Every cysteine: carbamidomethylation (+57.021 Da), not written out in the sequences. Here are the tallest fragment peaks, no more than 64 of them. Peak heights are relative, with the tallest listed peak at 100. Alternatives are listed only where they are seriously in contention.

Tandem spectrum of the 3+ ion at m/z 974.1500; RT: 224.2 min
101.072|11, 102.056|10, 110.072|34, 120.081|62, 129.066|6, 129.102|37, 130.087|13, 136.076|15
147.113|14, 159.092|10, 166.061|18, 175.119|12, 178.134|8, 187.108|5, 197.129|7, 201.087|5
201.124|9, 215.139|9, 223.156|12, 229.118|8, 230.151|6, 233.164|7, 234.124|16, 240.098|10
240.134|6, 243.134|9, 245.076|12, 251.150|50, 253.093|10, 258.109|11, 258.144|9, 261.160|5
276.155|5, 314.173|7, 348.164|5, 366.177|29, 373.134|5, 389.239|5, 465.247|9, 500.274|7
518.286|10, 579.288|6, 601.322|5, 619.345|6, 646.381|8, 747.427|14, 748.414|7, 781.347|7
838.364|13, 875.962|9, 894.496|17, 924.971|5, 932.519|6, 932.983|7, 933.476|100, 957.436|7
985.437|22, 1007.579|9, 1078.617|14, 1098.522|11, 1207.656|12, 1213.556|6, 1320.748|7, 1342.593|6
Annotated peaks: 120.081 -> imm(F); 251.150 -> b_2; 129.102 -> y_1-H2O; 110.072 -> imm(H); 366.177 -> b_3; 985.437 -> b_9; 894.496 -> y_7; 147.113 -> y_1; 1078.617 -> y_9; 747.427 -> y_6; 130.087 -> y_1-NH3; 838.364 -> b_8; 223.156 -> a_2; 245.076 -> internal DE; 1207.656 -> y_10; 1098.522 -> b_10; 258.109 -> internal EQ; 101.072 -> imm(Q); 240.098 -> internal EQ-H2O; 102.056 -> imm(E); 518.286 -> y_4; 253.093 -> internal HD; 243.134 -> internal EL; 1007.579 -> y_8; 465.247 -> b_4; 258.144 -> y_2-H2O; 215.139 -> internal EL-CO; 201.124 -> internal LD-CO; 229.118 -> internal LD; 646.381 -> y_5; 500.274 -> y_4-H2O; 233.164 -> internal FL-CO; 1320.748 -> y_11; 314.173 -> internal LEA; 781.347 -> b_7; 579.288 -> b_5; 230.151 -> internal TK; 1342.593 -> b_12; 1213.556 -> b_11; 348.164 -> b_3-H2O; 389.239 -> y_3; 261.160 -> internal FL; 373.134 -> internal DEQ; 276.155 -> y_2; 201.087 -> internal EA
Sequences that fit:
* LHDVNSDGFLDEQELEALFTKELEK with an M+1 precursor (confidence 0.90)
Modifications: none
Calculated monoisotopic mass: 2918.4185 Da
Explained intensity: 70%
Bonds covered: 21 of 24
Source protein: Nucleobindin-2 (NUCB2, P80303)

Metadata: Sample from Homo sapiens. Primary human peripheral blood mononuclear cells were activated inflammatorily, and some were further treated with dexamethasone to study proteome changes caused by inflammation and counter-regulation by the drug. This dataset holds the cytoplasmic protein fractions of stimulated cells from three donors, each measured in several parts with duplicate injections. Recorded for this sample: material: peripheral blood mononuclear cells; treatment: inflammatory stimulation; extract: cytoplasmic protein fraction; method: Q Exactive, shotgun LC-MS/MS. Proteins were subjected to digestion with trypsin. Method used for fragmentation: HCD.